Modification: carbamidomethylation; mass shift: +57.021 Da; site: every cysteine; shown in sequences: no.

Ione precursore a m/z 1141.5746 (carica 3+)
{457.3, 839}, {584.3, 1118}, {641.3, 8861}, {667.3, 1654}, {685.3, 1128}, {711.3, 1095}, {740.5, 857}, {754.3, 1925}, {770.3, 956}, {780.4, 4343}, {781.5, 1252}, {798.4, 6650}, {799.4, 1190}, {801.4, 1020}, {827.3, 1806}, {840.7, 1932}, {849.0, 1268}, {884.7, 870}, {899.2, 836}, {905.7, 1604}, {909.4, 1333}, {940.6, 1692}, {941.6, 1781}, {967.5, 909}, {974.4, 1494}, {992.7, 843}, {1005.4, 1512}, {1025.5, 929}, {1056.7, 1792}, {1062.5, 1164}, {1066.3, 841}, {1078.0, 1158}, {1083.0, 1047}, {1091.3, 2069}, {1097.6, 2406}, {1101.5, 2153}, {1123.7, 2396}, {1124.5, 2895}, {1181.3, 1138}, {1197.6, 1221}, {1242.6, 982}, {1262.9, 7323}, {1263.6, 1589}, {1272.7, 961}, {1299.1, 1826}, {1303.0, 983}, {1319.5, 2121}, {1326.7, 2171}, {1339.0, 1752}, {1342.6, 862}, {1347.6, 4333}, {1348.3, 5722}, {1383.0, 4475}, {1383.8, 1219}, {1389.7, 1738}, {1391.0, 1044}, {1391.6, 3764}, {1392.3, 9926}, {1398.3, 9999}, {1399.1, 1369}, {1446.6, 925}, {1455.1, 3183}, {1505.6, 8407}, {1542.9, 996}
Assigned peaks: 457.3 is y4, 641.3 is y6, 711.3 is b8-H2O, 740.5 is y7, 827.3 is y8, 849.0 is y16(2+), 905.7 is y17(2+), 940.6 is y9, 1005.4 is y19(2+), 1062.5 is y20(2+), 1091.3 is y21(2+), 1097.6 is b22(2+), 1124.5 is b12-NH3 or y11-H2O, 1242.6 is b13, 1262.9 is y24(2+), 1299.1 is b26(2+), 1319.5 is y25(2+), 1326.7 is y13, 1342.6 is b27(2+), 1347.6 is y26(2+), 1391.6 is b28(2+), 1398.3 is y27(2+), 1455.1 is y28(2+), 1505.6 is y29(2+), 1542.9 is b16
Hits: {"AADGVTLTGINQTGDQALQNKPSSDLSVPSNPAR": "99%"}
Theoretical neutral mass: 3421.7074 Da
Cleavages seen: 19 of 33
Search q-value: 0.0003
Protein: Protein kinase C and casein kinase substrate in neurons 2 (PACSIN2, A0A8C0M571)
Protein positions: 320-353
Species: Canis lupus
Precursor neutral mass: 3421.702 Da

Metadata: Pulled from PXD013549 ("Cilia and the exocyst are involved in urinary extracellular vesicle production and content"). Taxon: Canis lupus familiaris. Sample details: strain: MDCK; material: extracellular vesicles from conditioned medium; medium: MEM with 5% exosome-depleted FBS; extract: ultracentrifugation pellet, tryptic digest. enzyme=trypsin. The mass spectrometer was LTQ Orbitrap Elite. Fragment masses are of low resolution, good to about 0.5 m/z.